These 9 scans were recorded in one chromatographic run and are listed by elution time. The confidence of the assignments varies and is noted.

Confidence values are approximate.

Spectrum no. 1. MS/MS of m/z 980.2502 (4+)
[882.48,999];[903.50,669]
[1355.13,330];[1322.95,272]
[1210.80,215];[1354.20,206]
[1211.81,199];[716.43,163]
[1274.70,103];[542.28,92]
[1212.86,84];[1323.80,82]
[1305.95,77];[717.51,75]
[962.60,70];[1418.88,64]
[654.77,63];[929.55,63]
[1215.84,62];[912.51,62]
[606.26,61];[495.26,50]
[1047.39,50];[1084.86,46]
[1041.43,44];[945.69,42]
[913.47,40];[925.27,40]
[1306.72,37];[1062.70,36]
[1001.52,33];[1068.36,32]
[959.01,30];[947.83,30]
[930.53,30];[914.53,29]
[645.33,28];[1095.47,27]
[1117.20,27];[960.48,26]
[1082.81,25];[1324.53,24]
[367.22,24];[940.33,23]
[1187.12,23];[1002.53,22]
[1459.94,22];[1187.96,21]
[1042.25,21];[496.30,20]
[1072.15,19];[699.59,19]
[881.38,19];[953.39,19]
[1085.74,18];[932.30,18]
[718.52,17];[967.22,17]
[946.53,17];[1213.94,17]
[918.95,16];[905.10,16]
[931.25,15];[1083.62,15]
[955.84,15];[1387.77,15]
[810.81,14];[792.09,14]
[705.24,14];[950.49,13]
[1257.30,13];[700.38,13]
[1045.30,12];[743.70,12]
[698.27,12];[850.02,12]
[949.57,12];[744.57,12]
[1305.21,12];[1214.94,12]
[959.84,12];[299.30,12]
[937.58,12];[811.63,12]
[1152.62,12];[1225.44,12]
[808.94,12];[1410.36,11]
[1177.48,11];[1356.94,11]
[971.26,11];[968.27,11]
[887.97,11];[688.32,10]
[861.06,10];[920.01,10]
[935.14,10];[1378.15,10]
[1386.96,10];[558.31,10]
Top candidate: [+229.1629]-ISQSAPVK[+42.0106]QPPPLAPQSPQGGVM[+15.9949]GGSNSNQQQQMR at M+1
Estimated confidence: tentative, 60%
Alternatives: [+229.1629]-ISQSAPVK[+42.0106]QPPPLAPQSPQGGVMGGSNSNQQQQM[+15.9949]R at M+1, speculative, 15%; something else, speculative, 25%
Neutral mass: 3916.972 Da (M+1 peak)
Fragment matches, taking the likeliest candidate:
960.48	y18++
1305.95	y25++
1354.20	y26++
645.33	b4
716.43	b5
912.51	b7
1082.81	b8
542.28	b8++
1210.80	b9
1001.52	y8-H2O
717.51	b5 iso1
913.47	b7 iso1
1002.53	y8-H2O iso1
1083.62	b8 iso1
1211.81	b9 iso1

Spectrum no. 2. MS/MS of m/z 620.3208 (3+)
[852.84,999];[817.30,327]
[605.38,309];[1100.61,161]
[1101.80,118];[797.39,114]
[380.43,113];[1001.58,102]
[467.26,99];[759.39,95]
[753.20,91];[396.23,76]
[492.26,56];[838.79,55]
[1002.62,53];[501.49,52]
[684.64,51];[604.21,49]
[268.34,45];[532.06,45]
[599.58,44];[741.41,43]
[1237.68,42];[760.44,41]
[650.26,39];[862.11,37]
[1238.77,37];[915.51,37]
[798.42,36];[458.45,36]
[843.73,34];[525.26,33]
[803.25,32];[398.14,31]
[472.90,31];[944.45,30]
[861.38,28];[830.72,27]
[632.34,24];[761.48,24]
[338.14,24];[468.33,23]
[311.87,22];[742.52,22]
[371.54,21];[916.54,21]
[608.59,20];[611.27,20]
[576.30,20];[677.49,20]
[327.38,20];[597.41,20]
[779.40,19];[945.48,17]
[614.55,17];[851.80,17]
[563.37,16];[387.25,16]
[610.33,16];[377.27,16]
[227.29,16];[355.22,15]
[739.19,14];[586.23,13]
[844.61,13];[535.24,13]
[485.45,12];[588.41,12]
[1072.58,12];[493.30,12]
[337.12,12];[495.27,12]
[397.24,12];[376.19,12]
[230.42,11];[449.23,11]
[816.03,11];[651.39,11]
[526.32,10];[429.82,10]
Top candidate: [+229.1629]-FDASFFGVHPK[+42.0106]QAH
Estimated confidence: firm, 99%
Alternatives: nothing close
Protein: Fatty acid synthase (FASN, P49327)
Neutral mass: 1857.941 Da
Fragment matches:
525.26	y4
311.87	y5++
759.39	y6
380.43	y6++
915.51	y8
458.45	y8++
605.38	y10++
492.26	b2
650.26	b4
797.39	b5
944.45	b6
1001.58	b7
501.49	b7++
1100.61	b8
1237.68	b9
753.20	b11++
817.30	b12++
852.84	b13++
338.14	y3-NH3
741.41	y6-H2O
632.34	b4-H2O
493.30	b2 iso1
526.32	y4 iso1
651.39	b4 iso1
742.52	y6-H2O iso1
760.44	y6 iso1
798.42	b5 iso1
916.54	y8 iso1
945.48	b6 iso1
1002.62	b7 iso1
1101.80	b8 iso1
1238.77	b9 iso1

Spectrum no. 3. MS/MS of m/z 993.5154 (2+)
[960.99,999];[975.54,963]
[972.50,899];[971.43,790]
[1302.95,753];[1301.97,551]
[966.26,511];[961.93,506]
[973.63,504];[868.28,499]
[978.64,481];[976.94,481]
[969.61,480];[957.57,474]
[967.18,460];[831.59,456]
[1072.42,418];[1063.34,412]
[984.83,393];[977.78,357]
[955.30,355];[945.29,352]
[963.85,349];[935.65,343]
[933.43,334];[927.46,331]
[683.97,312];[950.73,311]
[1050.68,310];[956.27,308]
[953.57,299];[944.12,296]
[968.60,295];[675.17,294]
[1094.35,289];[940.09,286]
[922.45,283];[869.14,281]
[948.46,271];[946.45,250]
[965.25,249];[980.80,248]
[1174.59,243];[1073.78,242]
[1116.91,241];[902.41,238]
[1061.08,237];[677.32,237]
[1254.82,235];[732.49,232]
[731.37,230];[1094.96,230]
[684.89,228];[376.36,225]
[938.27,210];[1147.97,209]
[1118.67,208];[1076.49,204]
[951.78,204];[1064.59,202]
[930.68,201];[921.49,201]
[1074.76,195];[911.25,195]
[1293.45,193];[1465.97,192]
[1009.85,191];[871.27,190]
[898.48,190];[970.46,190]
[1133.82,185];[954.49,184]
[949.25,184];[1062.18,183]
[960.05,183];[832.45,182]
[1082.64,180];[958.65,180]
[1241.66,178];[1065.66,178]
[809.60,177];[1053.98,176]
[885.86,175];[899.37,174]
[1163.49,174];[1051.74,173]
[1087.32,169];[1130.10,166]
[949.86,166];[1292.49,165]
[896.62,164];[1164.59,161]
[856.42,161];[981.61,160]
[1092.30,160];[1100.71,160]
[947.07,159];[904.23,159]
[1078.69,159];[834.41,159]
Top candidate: unassigned
Neutral mass: 1985.016 Da

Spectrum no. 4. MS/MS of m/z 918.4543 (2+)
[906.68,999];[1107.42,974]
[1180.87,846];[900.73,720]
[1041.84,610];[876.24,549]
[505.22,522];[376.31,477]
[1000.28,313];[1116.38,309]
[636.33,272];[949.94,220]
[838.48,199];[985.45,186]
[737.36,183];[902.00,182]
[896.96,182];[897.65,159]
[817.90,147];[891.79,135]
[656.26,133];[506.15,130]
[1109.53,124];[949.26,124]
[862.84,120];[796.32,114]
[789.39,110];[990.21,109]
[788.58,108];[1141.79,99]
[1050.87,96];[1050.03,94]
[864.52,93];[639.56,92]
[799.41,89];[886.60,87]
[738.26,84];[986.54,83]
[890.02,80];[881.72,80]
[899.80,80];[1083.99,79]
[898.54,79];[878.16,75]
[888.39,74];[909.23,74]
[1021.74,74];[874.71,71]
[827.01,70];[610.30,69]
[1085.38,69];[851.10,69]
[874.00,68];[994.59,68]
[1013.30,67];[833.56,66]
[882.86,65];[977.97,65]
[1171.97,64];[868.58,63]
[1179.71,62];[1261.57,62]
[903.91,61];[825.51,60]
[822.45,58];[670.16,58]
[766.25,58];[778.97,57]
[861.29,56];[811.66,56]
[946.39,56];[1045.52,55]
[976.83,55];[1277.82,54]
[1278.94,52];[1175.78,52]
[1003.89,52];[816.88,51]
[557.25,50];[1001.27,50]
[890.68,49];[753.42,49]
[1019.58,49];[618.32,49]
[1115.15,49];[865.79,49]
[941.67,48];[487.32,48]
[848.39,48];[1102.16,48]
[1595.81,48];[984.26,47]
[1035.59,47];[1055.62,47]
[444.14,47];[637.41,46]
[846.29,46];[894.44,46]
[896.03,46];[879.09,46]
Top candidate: [+229.1629]-DVLIEFYAPWC[+57.0215]GH
Estimated confidence: tentative, 40%
Alternatives: something else, tentative, 60%
Neutral mass: 1834.894 Da
Fragment matches:
656.26	y5
444.14	b2
557.25	b3
799.41	b5
1109.53	b7
1180.87	b8
1277.82	b9
1261.57	y10-H2O
737.36	y12-H2O++
1595.81	a11
1278.94	b9 iso1

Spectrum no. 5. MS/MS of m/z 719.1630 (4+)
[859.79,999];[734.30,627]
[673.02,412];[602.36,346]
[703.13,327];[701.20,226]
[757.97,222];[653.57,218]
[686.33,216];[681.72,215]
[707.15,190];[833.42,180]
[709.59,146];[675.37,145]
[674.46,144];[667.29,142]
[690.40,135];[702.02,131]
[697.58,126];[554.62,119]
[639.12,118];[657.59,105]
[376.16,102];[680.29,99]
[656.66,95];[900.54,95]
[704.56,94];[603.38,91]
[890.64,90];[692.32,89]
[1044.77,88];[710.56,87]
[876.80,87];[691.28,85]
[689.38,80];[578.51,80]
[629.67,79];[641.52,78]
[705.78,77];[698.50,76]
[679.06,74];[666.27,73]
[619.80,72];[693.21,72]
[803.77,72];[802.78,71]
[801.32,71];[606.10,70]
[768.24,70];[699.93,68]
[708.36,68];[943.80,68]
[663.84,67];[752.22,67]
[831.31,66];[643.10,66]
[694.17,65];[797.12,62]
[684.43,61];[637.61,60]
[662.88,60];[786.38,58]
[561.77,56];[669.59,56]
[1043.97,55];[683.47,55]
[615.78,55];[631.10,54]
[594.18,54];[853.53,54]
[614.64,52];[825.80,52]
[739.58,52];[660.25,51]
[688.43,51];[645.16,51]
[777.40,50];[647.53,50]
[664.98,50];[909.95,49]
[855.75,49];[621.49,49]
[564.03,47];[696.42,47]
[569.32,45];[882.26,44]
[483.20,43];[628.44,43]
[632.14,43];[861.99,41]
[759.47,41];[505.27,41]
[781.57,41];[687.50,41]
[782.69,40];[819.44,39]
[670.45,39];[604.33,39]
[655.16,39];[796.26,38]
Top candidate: [+229.1629]-IPLNPYLNLHSLLPASNLAGK[+42.0106]EAR at M+1
Estimated confidence: fair, 70%
Alternatives: something else, speculative, 30%
Neutral mass: 2872.623 Da (M+1 peak)
Fragment matches:
602.36	y5
673.02	y6
786.38	y7
900.54	y8
667.29	b4
703.13	b10++
859.79	y16++ or b13++
603.38	y5 iso1

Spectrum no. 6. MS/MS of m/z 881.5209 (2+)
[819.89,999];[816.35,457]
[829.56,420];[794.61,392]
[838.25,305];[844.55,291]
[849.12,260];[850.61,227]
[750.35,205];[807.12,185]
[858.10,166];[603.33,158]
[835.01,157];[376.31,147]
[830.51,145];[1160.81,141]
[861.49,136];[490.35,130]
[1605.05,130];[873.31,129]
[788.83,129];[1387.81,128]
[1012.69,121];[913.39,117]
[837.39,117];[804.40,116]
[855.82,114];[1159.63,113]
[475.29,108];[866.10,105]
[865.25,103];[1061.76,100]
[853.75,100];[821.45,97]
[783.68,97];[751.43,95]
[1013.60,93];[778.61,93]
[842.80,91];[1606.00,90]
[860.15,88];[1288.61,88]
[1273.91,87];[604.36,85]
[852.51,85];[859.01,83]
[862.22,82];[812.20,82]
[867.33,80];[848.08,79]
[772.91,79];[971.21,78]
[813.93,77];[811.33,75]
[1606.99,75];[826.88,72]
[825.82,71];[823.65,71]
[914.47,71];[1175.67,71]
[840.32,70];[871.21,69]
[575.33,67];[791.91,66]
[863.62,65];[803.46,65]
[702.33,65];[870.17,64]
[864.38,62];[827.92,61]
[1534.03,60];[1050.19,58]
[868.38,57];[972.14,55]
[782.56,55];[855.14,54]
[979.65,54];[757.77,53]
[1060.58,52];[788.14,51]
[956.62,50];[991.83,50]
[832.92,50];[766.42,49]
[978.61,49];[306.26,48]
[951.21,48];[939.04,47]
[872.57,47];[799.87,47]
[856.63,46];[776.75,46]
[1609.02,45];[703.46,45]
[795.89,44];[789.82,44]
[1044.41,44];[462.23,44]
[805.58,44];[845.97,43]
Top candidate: [+229.1629]-PYLFYFNIVK[+229.1629]
Estimated confidence: good, 90%
Alternatives: nothing close
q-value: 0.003
Protein: Choline transporter-like protein 2 (SLC44A2, Q8IWA5)
Neutral mass: 1761.027 Da
Fragment matches:
376.31	y1
475.29	y2
702.33	y4
1012.69	y6
1159.63	y7
490.35	b2
603.33	b3
750.35	b4
913.39	b5
1060.58	b6
462.23	a2
575.33	a3
872.57	prec-H2O++
873.31	prec-NH3++
751.43	b4 iso1
914.47	b5 iso1
1013.60	y6 iso1

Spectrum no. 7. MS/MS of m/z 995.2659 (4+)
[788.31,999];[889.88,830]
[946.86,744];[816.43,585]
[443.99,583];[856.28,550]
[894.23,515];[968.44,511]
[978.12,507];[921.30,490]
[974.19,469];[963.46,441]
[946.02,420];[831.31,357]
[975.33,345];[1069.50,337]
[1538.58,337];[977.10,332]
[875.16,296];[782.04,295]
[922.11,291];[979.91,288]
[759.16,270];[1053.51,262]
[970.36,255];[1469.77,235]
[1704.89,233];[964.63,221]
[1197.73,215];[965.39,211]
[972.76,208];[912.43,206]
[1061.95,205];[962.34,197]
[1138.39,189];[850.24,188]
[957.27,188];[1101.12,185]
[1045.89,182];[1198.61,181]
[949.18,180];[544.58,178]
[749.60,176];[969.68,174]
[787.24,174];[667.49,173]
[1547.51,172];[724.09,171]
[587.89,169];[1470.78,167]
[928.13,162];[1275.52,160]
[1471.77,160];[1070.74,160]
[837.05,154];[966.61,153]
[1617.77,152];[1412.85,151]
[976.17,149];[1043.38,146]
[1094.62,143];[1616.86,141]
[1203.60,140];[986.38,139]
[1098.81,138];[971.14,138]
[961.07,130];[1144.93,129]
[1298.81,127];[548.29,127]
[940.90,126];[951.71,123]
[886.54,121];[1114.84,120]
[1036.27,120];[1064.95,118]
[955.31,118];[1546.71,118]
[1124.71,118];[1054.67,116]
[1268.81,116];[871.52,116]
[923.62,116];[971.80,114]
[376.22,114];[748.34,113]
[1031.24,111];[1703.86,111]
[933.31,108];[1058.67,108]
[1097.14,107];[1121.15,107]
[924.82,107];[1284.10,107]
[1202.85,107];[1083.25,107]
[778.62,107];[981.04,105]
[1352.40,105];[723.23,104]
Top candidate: [+229.1629]-K[+229.1629]LADQ[+0.9840]C[+57.0215]TGLQGFLVFHSFGGGTGSGFTSLLMER
Estimated confidence: tentative, 55%
Alternatives: [+229.1629]-K[+229.1629]LADQC[+57.0215]TGLQ[+0.9840]GFLVFHSFGGGTGSGFTSLLMER, speculative, 25%; [+229.1629]-K[+229.1629]LADQC[+57.0215]TGLQGFLVFHSFGGGTGSGFTSLLMER at M+1, speculative, 5%
Neutral mass: 3977.034 Da
Fragment matches, taking the likeliest candidate:
548.29	y4
748.34	y6
1053.51	y9
1197.73	y11
1298.81	y12
1412.85	y14
1469.77	y15
1616.86	y16
1703.86	y17
921.30	y18++
1202.85	y23++
1546.71	y29++
886.54	b4
443.99	b4++
667.49	b8++
724.09	b9++
816.43	b11++
889.88	b12++
1069.50	b15++
1138.39	b16++
856.28	b19+++
894.23	b21+++
788.31	b17+++ or b10++
946.86	b13++ or b23+++
1054.67	y9 iso1
1198.61	y11 iso1
1470.78	y15 iso1
1617.77	y16 iso1

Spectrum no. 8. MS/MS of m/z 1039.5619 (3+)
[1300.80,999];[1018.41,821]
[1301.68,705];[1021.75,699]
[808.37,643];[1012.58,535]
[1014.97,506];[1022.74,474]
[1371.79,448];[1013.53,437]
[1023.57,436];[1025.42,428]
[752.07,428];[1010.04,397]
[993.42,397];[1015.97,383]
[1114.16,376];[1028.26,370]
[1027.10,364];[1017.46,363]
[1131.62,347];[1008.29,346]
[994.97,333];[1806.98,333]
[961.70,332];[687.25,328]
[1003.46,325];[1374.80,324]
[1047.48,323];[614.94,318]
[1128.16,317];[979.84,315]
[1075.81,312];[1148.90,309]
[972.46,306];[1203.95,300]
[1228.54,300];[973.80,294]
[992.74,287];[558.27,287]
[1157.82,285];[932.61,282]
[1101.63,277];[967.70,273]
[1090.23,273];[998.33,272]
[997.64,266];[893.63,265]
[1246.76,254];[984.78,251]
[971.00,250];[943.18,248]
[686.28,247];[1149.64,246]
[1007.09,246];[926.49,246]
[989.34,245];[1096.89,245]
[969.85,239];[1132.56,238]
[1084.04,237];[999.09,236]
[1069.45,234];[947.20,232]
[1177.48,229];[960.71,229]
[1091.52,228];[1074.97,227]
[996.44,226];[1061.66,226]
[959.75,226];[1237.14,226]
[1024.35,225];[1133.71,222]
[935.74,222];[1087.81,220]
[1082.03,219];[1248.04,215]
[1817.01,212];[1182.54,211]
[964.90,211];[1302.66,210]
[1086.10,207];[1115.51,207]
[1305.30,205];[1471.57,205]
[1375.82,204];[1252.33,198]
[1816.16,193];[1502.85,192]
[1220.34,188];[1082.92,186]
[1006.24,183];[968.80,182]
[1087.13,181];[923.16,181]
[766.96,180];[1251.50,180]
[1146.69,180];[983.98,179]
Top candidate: [+229.1629]-IQLTFEATLQQLEAPYNSDTVLVHR at M+1
Estimated confidence: fair, 80%
Alternatives: something else, speculative, 20%
Neutral mass: 3115.664 Da (M+1 peak)
Fragment matches:
926.49	y8
1203.95	y10
1300.80	y11
1371.79	y12
935.74	y16++
961.70	b6
1246.76	b9
1374.80	b10
1502.85	b11
808.37	b12++
1816.16	b14
1471.57	b24++
1301.68	y11 iso1
1375.82	b10 iso1
1817.01	b14 iso1

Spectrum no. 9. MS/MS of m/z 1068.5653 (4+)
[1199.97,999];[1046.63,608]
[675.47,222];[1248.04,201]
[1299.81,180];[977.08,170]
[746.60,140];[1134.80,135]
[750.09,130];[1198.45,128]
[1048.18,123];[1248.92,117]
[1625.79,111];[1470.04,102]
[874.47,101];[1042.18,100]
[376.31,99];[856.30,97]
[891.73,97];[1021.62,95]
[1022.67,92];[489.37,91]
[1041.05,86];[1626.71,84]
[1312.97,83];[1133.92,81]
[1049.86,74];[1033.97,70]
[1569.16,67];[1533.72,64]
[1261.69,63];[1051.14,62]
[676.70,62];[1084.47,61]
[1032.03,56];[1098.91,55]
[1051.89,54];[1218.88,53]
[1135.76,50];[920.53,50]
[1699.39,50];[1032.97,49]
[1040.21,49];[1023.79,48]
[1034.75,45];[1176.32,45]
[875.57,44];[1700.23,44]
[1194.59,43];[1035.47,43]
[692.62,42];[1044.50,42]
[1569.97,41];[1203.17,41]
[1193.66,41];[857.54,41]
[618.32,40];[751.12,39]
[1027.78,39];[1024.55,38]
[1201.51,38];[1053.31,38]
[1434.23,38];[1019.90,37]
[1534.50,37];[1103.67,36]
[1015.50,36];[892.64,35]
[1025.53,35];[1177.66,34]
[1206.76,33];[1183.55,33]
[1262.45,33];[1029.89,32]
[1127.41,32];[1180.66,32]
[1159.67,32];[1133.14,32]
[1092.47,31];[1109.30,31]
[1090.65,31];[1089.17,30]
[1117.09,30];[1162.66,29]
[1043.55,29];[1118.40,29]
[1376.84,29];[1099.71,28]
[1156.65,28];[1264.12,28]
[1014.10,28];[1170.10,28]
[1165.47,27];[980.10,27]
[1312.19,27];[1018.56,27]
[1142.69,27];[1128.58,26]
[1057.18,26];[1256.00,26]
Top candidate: [+229.1629]-M[+15.9949]LVVLLQ[+0.9840]ANRDPDAGIDEAQVEQDAQALFQAGELK[+229.1629]
Estimated confidence: tentative, 50%
Alternatives: [+229.1629]-M[+15.9949]LVVLLQAN[+0.9840]RDPDAGIDEAQVEQDAQALFQAGELK[+229.1629], speculative, 30%; something else, speculative, 20%
Neutral mass: 4270.232 Da
Fragment matches, taking the likeliest candidate:
376.31	y1
489.37	y2
675.47	y4
746.60	y5
874.47	y6
1021.62	y7
856.30	b13++
920.53	b15++
977.08	b16++
1198.45	b20++
1248.04	b21++
1312.97	b22++
1376.84	b23++
1434.23	b24++
1470.04	b25++
1625.79	b28++
1699.39	b29++
1199.97	b31+++
1134.80	y8 or b19++
875.57	y6 iso1

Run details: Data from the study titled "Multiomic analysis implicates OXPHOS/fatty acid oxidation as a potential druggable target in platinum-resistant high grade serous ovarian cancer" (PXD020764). The sample analysed here came from Homo sapiens. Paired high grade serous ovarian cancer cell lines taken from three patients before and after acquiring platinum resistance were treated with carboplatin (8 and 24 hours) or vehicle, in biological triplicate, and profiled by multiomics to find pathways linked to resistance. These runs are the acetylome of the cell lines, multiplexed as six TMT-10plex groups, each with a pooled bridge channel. Peptides were produced with trypsin as the protease. Fragmentation was carried out by CID, with Orbitrap Fusion as the instrument. Fragment masses are of low resolution, good to about 0.5 m/z.